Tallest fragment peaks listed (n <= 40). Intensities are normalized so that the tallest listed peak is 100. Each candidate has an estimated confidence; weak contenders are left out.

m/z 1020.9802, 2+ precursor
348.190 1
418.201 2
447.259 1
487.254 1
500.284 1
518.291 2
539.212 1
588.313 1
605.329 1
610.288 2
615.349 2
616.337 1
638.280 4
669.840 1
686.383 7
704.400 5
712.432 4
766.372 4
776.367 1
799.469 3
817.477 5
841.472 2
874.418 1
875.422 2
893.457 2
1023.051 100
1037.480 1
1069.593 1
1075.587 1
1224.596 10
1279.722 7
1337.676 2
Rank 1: PFLEQC[+57.0215]VYDLC[+57.0215]VVGGER
Chance of being right: 90%
Not ruled out: none
Modified residues: carbamidomethylation on C6 and carbamidomethylation on C11; Elemental formula: C89H137N23O28S2; Calculated mass: 2039.9445 Da; Precursor error: +0.7 ppm; Intensity explained: 5%; Cleavages seen: 6 of 16; Source protein: IgGFc-binding protein (FCGBP, Q9Y6R7); Residues: 695-711; Residues whose order the peaks leave open: P1-E4, Q5-V7, D9-L10, G14-R17
Peak annotations: y4 418.201, y6 616.337, y7 776.367, b4 487.254, b7 874.418, b8 1037.480

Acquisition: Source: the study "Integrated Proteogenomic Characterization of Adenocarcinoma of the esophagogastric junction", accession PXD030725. Sampled organism(s): Homo sapiens. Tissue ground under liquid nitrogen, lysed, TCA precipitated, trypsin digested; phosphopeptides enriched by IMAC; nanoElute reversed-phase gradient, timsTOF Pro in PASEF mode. Sample details: material: esophagogastric junction tissue. The enzyme used for digestion was trypsin.